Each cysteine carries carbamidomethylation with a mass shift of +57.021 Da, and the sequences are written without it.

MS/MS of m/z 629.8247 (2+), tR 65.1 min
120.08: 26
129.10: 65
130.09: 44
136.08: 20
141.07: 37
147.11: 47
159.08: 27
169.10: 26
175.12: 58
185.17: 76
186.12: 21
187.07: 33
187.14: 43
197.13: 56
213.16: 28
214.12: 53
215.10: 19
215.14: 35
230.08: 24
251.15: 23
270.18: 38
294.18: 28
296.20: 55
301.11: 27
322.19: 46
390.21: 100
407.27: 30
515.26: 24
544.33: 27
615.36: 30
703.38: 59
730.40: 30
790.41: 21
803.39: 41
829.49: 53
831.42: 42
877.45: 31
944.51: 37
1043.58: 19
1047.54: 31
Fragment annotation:
129.10	y1-H2O
829.49	y7
147.11	y1
322.19	int. LAH
130.09	y1-NH3
187.07	b2
615.36	y5
407.27	y3
294.18	y2
159.08	a2
544.33	y4
301.11	b3
120.08	immonium F
Plausible peptides:
#1 ADNETLAHLFK [99%]
Modifications: none | Chemical formula: C56H87N15O18 | Mass error: -0.4 ppm | Share of listed intensity explained: 32% | Cleavages seen: 8 of 10 | Neutral mass: 1257.635 Da | Stretches of unproven order: A1-D2, T5-L6

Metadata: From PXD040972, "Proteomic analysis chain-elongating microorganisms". Conditions of this sample: organism: Clostridium kluyveri-dominated enrichment culture; material: cell pellet; medium: mineral medium. Proteolysis: trypsin. The spectra come from Q Exactive, and fragmentation was by HCD.